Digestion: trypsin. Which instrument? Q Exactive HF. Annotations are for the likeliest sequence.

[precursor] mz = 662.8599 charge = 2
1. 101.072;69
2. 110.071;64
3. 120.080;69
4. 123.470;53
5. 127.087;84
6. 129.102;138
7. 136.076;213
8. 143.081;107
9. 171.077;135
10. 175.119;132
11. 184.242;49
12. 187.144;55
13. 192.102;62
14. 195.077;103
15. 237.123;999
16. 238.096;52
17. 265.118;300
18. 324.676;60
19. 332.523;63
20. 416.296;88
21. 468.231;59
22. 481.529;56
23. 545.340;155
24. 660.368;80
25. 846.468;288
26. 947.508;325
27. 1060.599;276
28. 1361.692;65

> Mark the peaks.
175.119  y1
416.296  y3
545.340  y4
660.368  y5
846.468  y7
947.508  y8
1060.599  y9
265.118  b2
237.123  a2
136.076  Y immonium

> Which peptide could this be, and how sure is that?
{"TYLTSVDEKLR": 0.99}